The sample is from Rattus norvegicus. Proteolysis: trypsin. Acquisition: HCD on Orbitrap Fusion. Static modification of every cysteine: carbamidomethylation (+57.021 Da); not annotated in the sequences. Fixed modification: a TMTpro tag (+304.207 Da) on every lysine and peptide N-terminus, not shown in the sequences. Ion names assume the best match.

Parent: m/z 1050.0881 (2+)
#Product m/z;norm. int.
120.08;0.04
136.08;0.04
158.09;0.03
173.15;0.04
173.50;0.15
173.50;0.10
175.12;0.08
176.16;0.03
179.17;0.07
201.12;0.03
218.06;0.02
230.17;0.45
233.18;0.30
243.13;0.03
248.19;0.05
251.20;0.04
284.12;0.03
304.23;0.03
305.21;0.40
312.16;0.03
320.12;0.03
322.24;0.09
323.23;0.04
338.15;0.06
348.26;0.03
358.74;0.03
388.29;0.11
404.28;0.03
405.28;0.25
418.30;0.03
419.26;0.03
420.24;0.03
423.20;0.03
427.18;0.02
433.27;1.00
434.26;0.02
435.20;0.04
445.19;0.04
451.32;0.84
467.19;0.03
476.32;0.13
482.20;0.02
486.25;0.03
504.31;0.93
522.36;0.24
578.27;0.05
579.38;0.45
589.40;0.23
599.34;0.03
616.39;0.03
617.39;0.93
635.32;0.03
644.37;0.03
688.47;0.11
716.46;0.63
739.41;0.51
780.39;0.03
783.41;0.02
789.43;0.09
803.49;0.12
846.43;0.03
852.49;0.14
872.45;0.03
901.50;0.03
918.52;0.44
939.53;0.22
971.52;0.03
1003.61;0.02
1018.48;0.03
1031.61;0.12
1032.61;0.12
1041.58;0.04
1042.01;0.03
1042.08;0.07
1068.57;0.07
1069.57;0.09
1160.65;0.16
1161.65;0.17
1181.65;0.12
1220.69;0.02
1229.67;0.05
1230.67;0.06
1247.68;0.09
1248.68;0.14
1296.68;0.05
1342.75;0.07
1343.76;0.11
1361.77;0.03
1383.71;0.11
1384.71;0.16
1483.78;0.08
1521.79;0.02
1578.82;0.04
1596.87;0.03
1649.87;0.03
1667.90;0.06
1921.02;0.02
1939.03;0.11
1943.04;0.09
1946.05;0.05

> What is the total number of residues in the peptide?
Length: 14 residues.

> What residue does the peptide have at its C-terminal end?
Lysine, K.

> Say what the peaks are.
433.27 → b1
617.39 → b3
504.31 → b2
451.32 → y1
716.46 → b4
739.41 → y4
579.38 → y3
918.52 → b6
305.21 → cleaved tag
405.28 → a1
522.36 → y2
589.40 → a3
939.53 → y6
1161.65 → b8 13C
1384.71 → y10 13C
1160.65 → b8
852.49 → y5
476.32 → a2
1181.65 → y8
1032.61 → b7 13C
803.49 → b5
1031.61 → b7
1343.76 → b10-H2O 13C
1383.71 → y10
688.47 → a4
789.43 → y12-H2O++
1247.68 → b9
1342.75 → b10-H2O
1068.57 → y7
1042.08 → p-NH3++ 13C
1230.67 → b9-H2O 13C
1296.68 → y9
1229.67 → b9-H2O
445.19 → internal SDLE
1041.58 → p-NH3++
1649.87 → y13-NH3
901.50 → b6-NH3
201.12 → internal SI
243.13 → internal LE
218.06 → internal CG
1003.61 → a7

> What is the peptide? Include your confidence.
QALVSDLESICGAK 0.99

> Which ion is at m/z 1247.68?
m/z 1247.68 corresponds to b9, i.e. the first 9 residues (QALVSDLES), charge 1+.

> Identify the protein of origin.
Tripartite motif-containing protein 3 (Trim3, O70277), residues 217 to 230.

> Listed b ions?
b1, b2, b3, b4, b5, b6, b7, b8 and b9.